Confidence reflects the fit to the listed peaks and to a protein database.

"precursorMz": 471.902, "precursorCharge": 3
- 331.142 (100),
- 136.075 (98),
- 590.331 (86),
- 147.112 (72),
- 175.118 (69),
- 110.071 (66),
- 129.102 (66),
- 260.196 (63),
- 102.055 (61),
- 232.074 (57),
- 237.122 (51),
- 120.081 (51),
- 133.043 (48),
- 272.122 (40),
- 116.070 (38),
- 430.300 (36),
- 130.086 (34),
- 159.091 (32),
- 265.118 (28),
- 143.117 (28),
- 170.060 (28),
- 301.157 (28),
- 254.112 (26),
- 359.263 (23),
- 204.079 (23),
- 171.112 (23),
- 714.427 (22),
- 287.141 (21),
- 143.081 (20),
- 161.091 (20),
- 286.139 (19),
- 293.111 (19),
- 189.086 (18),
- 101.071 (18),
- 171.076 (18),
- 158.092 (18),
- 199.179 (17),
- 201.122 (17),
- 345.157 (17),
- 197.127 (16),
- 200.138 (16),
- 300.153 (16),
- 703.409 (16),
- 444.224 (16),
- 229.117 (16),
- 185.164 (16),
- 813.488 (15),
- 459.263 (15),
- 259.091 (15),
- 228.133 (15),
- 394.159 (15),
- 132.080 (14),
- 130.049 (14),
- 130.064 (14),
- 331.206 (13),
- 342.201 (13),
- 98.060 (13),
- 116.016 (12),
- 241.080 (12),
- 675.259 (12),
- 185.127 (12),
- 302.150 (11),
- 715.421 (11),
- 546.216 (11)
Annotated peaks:
102.055,E immonium
129.102,y1-H2O
130.086,y1-NH3
133.043,C(cam) immonium
136.075,Y immonium
147.112,y1
161.091,a2
171.076,b2-H2O
189.086,b2
260.196,y2
272.122,b3-H2O
331.142,internal-C[+57.0215]AV
345.157,internal-IC[+57.0215]A
359.263,y3
394.159,internal-TYE
430.300,y4
444.224,internal-IC[+57.0215]AV
590.331,y5
703.409,y6
Match: STTYEEIC[+57.0215]AVIK - 99%
Mods: carbamidomethylation on C8
Elemental formula: C61H100N14O22S
Theoretical neutral mass: 1412.6857 Da
Explained intensity: 45%
Bonds covered: 7 of 11
Protein's organism: Phaeodactylum tricornutum
Measured neutral mass: 1412.684 Da
Likely interfering peptide: WYIHVAALQGVR/3 at m/z 471.60, with y1 175.118, y3 331.206, y4 459.263, y7 714.427, y8 813.488

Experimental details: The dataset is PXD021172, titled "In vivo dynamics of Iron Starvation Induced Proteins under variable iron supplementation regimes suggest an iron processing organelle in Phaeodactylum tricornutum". This one is from Phaeodactylum tricornutum. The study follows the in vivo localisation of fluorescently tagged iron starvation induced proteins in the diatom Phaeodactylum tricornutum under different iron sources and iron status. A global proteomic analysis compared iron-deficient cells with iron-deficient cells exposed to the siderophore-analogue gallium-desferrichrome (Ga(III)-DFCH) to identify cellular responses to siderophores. The sample: material: cells. The proteins had been digested by trypsin. Instrument = Q Exactive Plus.